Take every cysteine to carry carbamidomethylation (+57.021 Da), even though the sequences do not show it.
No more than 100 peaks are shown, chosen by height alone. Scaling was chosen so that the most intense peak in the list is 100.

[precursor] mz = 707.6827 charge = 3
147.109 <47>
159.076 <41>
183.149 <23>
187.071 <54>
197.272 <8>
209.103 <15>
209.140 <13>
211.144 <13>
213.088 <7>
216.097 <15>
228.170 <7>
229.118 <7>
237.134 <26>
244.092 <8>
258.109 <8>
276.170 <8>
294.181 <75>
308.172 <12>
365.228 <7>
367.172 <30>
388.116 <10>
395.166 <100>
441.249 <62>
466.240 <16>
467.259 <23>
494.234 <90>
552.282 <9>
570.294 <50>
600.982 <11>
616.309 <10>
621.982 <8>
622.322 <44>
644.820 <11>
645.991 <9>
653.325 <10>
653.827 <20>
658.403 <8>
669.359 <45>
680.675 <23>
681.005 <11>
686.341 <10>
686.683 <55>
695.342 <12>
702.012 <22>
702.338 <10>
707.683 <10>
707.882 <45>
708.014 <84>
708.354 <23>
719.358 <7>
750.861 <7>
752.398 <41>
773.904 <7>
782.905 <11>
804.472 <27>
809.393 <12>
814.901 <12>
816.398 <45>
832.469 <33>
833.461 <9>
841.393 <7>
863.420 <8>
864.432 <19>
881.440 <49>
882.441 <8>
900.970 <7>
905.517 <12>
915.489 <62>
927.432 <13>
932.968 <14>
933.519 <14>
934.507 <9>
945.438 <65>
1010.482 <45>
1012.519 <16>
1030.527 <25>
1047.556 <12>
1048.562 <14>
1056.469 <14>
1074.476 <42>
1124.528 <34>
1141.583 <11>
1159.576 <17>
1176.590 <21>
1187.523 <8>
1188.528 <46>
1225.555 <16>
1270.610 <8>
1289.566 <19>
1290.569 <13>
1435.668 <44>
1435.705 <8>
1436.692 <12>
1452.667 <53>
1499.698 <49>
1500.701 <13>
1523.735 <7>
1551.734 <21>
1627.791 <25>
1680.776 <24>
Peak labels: 294.181 = y2; 441.249 = y3; 570.294 = y4; 669.359 = y5; 816.398 = y6; 945.438 = y7; 1074.476 = y8; 1188.528 = y9; 1289.566 = y10; 1499.698 = y12; 1627.791 = y13; 621.982 = y15+++; 187.071 = b2; 258.109 = b3; 395.166 = b4; 494.234 = b5; 622.322 = b6; 832.469 = b8; 933.519 = b9; 467.259 = b9++; 1047.556 = b10; 1176.590 = b11; 653.325 = b12++; 1452.667 = b13; 1551.734 = b14; 1680.776 = b15; 276.170 = y2-H2O; 552.282 = y4-H2O; 752.398 = y6-CH4SO; 881.440 = y7-CH4SO; 927.432 = y7-H2O; 1010.482 = y8-CH4SO; 1056.469 = y8-H2O; 1124.528 = y9-CH4SO; 1435.705 = y12-CH4SO; 915.489 = b9-H2O; 1030.527 = b10-NH3; 1159.576 = b11-NH3; 644.820 = b12-NH3++; 1435.668 = b13-NH3; 159.076 = a2; 367.172 = a4; 466.240 = a5; 804.472 = a8; 905.517 = a9; 702.012 = prec-NH3+++; 707.683 = prec+++; 183.149 = internal-PL-CO; 209.103 = internal-AH; 209.140 = internal-HV-CO; 211.144 = internal-PL; 216.097 = internal-TN; 228.170 = internal-VK; 229.118 = internal-VE; 237.134 = internal-HV; 244.092 = internal-NE; 308.172 = internal-AHV; 365.228 = internal-HVK; 882.441 = y7-CH4SO isotope; 1048.562 = b10 isotope; 1290.569 = y10 isotope; 1500.701 = y12 isotope
Peptide candidates: {"DAAHVKPLTNEEM(+15.99)VEFFK": "99%"}
Calculated mass: 2120.0248 Da
Precursor mass error: +0.7 ppm
Explained intensity: 74%
Bond coverage: 14 of 17
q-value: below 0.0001
Protein: Uncharacterized protein (SMACR_12071, A0A8S8ZY69)

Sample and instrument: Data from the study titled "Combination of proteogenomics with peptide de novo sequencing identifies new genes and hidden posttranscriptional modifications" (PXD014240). Sampled organism(s): Sordaria macrospora. Conditions of this sample: strain: R19027 (wild type); genotype: wild type; genome: PRJNA391581; material: mycelium; time: 7 days; medium: BMM liquid medium; method: trypsin digestion, pH 8. The proteins underwent trypsin digestion.